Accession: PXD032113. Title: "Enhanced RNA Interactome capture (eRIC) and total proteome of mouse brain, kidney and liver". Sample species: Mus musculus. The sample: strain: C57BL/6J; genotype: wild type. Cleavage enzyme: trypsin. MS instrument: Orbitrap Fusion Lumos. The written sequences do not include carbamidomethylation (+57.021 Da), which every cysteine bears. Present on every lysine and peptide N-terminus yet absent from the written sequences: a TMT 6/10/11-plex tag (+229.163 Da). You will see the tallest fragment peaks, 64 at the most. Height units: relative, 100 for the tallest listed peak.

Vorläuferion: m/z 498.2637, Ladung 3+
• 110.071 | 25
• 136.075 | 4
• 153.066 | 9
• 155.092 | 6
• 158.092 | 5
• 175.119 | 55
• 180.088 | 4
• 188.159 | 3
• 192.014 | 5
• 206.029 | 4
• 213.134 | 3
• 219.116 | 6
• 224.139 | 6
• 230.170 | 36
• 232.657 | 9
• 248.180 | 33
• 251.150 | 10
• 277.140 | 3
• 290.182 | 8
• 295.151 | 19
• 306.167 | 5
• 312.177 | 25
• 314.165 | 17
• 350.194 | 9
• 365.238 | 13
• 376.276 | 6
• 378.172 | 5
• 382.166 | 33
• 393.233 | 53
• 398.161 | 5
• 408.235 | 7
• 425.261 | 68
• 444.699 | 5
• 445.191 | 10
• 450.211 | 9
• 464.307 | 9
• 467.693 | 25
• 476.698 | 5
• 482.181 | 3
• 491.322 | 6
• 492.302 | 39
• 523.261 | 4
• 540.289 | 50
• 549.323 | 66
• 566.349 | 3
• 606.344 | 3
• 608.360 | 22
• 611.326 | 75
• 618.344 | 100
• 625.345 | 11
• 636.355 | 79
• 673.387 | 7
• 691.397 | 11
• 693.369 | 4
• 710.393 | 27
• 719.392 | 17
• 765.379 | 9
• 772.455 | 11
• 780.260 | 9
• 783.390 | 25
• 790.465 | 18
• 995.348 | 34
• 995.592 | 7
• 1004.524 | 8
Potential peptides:
- YVGSM[+15.9949]VADIHR | high, 99%
Modified residues: oxidation on M5
Calculated mass: 1491.7707 Da
Share of listed intensity explained: 71%
Stretches of unproven order: none
Fragment assignments: immonium H (110.071); immonium Y (136.075); y1-NH3+ (158.092); y1+ (175.119); y3++ (213.134); tag ion (230.170); int(IH) (251.150); y2-NH3+ (295.151); y5++ (306.167); y2+ (312.177); a1+ (365.238); b1+ (393.233); y3-NH3+ (408.235); y3+ (425.261); a2+ (464.307); b2+ (492.302); y4-NH3+ (523.261); y4+ (540.289); b3+ (549.323); a4+ (608.360); y5+ (611.326); b4-H2O+ (618.344); b4+ (636.355); y6-NH3+ (693.369); y6+ (710.393); b5-CH4SO+ (719.392); b5-H2O+ (765.379); b5+ (783.390); b8-CH4SO+ (1004.524)